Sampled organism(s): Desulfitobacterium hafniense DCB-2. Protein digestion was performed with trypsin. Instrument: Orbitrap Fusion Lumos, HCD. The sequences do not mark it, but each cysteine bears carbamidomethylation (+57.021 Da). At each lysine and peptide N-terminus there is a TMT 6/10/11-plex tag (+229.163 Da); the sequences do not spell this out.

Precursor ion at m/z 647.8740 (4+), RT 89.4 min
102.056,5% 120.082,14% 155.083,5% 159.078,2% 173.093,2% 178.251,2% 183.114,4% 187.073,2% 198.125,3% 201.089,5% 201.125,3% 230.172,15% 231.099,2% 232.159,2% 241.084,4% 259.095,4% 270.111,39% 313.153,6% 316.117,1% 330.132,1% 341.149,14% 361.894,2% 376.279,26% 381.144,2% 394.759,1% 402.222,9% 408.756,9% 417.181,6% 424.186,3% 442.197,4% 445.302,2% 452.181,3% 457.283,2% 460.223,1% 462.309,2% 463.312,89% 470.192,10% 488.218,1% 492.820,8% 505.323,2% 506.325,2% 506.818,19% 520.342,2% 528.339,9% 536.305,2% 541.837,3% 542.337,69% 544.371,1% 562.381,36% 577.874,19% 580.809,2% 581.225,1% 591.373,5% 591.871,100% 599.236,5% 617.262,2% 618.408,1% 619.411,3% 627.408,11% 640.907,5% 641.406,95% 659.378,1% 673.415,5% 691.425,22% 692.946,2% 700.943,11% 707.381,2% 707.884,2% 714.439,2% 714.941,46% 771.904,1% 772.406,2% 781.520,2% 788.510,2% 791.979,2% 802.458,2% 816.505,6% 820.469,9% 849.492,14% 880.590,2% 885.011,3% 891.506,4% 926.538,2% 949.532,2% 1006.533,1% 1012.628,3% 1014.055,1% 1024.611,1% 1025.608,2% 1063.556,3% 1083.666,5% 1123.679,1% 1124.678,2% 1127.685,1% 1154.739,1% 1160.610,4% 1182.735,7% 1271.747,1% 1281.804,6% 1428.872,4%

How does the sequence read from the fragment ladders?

The precursor has m/z 647.8740 and charge 4+, which gives a neutral mass of 2587.467 Da.

The y series goes from the C-terminus, and its starting value is water plus a proton (19.018):
y1 376.279: +357.261 = K(+229.16)
y2 463.312: +87.033 = S
y3 562.381: +99.069 = V
y4 691.425: +129.044 = E
y5 820.469: +129.044 = E
y6 891.506: +71.037 = A
y7 1006.533: +115.027 = D
y8 1063.556: +57.023 = G
y9 1160.610: +97.054 = P
Remainder from the last y ion to MH+: 1427.86 = a stretch of undetermined residues

b series read N-terminus first; origin at a proton (1.007):
b2 402.222: +401.215 = a gap, perhaps D + G, after taking off the terminal +229.16
b4 816.505: +414.283 = a gap, perhaps G + K(+229.16)
b6 1012.628: +196.123 = a gap, perhaps P + V
b7 1083.666: +71.038 = A
b8 1182.735: +99.069 = V
b9 1281.804: +99.069 = V
b10 1428.872: +147.068 = F

Combined: [401.215][414.283][196.123]AVVFPGDAEEVSK. These steps give only the mass of each gap.

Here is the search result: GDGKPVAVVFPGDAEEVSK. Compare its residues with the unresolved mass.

- (+229.16)-GD: calculated 401.211, observed 401.215
- GK(+229.16): calculated 414.279, observed 414.283
- PV: calculated 196.121, observed 196.123
The whole peptide comes to 2587.447 Da, against 2587.467 measured.

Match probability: 0.99
Identified fragments: 591.871 [b8 2+], 641.406 [b9 2+], 463.312 [y2], 542.337 [b7 2+], 714.941 [b10 2+], 270.111 [PGD internal], 562.381 [y3], 376.279 [y1], 691.425 [y4], 506.818 [b6 2+], 230.172 [tag ion], 341.149 [PGDA internal], 849.492 [b13 2+], 120.082 [immonium F], 470.192 [PGDAE internal], 408.756 [b4 2+], 820.469 [y5], 402.222 [b2], 1182.735 [b8], 1281.804 [b9], 816.505 [b4], 417.181 [FPGD internal], 1083.666 [b7], 102.056 [immonium E], 599.236 [PGDAEE internal], 201.089 [AE internal], 673.415 [y4-H2O], 155.083 [PG internal], 1428.872 [b10], 241.084 [EE-H2O internal], 259.095 [EE internal], 891.506 [y6], 1160.610 [y9], 885.011 [b14 2+], 1063.556 [y8], 1012.628 [b6], 949.532 [b15 2+], 802.458 [y5-H2O], 173.093 [AE-CO internal], 791.979 [b12 2+], 232.159 [y2 2+], 187.073 [DA internal], 159.078 [DA-CO internal], 457.283 [b5 2+], 231.099 [EE-CO internal], 445.302 [y2-H2O], 580.809 [y9 2+], 788.510 [a4], 330.132 [AEE internal], 316.117 [DAE internal], 1006.533 [y7], 1154.739 [a8], 1014.055 [b16 2+], 544.371 [y3-H2O]